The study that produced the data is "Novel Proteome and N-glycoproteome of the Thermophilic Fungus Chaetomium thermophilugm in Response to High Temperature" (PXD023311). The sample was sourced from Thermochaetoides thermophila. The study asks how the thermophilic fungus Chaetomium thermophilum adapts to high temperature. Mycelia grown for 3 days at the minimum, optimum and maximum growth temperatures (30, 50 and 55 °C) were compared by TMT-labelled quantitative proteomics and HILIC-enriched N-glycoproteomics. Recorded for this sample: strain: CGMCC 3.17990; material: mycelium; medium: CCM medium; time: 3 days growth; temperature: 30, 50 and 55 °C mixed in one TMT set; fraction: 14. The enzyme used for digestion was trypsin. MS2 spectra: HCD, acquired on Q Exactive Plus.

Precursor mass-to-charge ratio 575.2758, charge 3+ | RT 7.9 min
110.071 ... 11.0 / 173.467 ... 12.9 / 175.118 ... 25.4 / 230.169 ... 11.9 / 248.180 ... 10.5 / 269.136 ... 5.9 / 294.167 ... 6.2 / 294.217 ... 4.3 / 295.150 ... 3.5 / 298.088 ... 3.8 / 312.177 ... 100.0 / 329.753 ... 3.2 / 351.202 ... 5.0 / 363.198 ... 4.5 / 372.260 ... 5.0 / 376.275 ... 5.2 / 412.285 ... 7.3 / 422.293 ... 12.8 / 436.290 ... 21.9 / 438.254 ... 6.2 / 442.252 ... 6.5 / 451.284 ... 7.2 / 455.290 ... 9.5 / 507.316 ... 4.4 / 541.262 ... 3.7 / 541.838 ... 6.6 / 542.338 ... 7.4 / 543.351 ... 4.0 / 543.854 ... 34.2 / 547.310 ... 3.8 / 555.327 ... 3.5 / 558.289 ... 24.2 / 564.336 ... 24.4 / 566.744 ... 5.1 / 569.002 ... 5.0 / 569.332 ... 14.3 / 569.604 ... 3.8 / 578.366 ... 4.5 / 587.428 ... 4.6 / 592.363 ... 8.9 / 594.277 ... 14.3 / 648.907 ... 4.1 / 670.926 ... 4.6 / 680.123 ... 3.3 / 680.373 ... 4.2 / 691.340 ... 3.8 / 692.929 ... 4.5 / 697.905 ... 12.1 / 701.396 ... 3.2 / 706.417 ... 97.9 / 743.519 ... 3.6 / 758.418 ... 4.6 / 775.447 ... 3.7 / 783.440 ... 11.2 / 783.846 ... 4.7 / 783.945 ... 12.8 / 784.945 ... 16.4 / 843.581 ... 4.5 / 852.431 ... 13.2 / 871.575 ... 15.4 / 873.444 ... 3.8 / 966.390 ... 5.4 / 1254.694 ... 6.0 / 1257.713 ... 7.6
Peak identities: H immonium (110.071) | intact tag (230.169) | b2^2 (269.136) | y4^2 (351.202) | y1 (376.275) | y2 (507.316) | y3-NH3 (547.310) | y3 (564.336) | precursor-NH3^3 (569.604) | y9^2 (594.277) | b4 (691.340) | y4 (701.396) | y5 (758.418) | y6 (873.444) | b6 (966.390)
Matches:
  (+229.16)-RC(+47.98)PGC(+57.02)DGHGMK(+229.16) (40%)
Measured neutral mass: 1722.806 Da